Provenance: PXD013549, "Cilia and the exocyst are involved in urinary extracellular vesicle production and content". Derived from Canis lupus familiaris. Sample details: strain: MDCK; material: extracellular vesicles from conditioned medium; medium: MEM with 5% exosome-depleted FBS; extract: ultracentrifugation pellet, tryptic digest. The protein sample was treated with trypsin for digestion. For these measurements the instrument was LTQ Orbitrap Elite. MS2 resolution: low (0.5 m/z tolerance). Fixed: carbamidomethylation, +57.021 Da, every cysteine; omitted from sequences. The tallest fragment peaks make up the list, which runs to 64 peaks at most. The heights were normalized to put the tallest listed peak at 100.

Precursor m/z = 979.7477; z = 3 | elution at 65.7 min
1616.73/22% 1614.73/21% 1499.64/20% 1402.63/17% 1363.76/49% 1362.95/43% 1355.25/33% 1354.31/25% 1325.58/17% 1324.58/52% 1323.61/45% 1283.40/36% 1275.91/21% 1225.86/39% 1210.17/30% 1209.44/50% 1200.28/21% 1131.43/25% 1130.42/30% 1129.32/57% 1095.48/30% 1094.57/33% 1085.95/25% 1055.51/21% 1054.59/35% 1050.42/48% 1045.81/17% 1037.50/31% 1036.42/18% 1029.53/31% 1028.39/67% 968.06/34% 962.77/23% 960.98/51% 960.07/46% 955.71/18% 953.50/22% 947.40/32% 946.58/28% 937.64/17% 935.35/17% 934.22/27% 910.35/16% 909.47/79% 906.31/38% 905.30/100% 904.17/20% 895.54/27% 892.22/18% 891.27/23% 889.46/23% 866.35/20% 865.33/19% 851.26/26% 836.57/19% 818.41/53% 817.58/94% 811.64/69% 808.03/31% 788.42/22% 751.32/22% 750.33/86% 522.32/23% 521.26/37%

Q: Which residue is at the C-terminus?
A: It is arginine (R).

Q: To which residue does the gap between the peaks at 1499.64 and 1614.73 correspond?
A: Peak-to-peak difference 115.09; matches aspartate (D), residue mass 115.03.

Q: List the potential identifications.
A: {"VICDGAYRPVCAHDGHTYDNDCWR": "99%"}

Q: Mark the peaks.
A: y3 521.26 | y5 750.33 | y5+i 751.32 | y12²⁺ 788.42 | b14²⁺ 808.03 | y20³⁺ 817.58 | b15²⁺ 836.57 | y6 865.33 | y14²⁺ 904.17 | b16²⁺ 905.30 | b17-H2O²⁺ 946.58 | y15²⁺ 953.50 | b17²⁺ 955.71 | y7 1028.39 | y7+i 1029.53 | b19-NH3²⁺ or b19-H2O²⁺ 1085.95 | b19²⁺ 1094.57 | y8 1129.32 | y8+i 1130.42 | b21-H2O²⁺ 1200.28 | b21²⁺ 1209.44 | y20²⁺ 1225.86 | y21²⁺ 1283.40 | y10 1323.61 | y22-H2O²⁺ 1354.31 | y22²⁺ 1362.95 | b13 1499.64 | b14 1614.73

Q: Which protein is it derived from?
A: Agrin (AGRN, A0A8C0Q319), residues 421 to 444 (shared; other genes: 3).

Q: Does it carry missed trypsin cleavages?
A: There are none.